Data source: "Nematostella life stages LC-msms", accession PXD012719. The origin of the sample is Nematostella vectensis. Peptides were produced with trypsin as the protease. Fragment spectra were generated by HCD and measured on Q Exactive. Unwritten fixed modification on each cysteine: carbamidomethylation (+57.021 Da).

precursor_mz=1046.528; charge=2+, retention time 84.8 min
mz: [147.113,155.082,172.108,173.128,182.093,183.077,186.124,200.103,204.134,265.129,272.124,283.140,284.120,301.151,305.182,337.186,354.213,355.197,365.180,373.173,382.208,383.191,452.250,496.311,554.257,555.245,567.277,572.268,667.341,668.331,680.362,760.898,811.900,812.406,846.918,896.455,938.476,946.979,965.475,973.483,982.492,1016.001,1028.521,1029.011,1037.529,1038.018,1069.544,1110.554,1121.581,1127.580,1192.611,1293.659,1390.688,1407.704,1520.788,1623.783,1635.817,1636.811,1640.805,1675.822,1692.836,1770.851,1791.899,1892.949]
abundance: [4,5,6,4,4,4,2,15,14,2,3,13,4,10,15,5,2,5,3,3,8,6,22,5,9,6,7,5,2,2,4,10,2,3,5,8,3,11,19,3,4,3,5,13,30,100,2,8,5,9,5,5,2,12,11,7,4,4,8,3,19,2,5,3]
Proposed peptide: QATVGDINTARPGMLDFTGK - 0.99
Modified residues: none
Calculated monoisotopic mass: 2091.0419 Da
Explained intensity: 90%
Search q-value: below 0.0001
Measured neutral mass: 2091.041 Da
Order not shown by the fragments: P12-M14
Annotation:
mz,ion
147.113,y1
155.082,PG internal
172.108,a2
182.093,b2-H2O
183.077,b2-NH3
186.124,y2-H2O
200.103,b2
204.134,y2
272.124,VGD internal
283.140,b3-H2O
301.151,b3
305.182,y3
373.173,TVGD internal
382.208,b4-H2O
383.191,b4-NH3
452.250,y4
554.257,b6-H2O
555.245,b6-NH3
567.277,y5
572.268,b6
667.341,b7-H2O
668.331,b7-NH3
680.362,y6
760.898,y14++
811.900,b16-H2O++
812.406,b16-H2O++ M+1
846.918,y16++
896.455,y17++
938.476,y18-NH3++
946.979,y18++
965.475,y9
973.483,b19++
982.492,y19++
1037.529,precursor-H2O++
1038.018,precursor-NH3++
1110.554,b11-NH3
1121.581,y10
1127.580,b11
1192.611,y11
1293.659,y12
1390.688,y13-NH3
1407.704,y13
1520.788,y14
1623.783,b16-NH3
1635.817,y15
1636.811,y15 M+1
1640.805,b16
1675.822,y16-NH3
1692.836,y16
1770.851,b17-NH3
1791.899,y17
1892.949,y18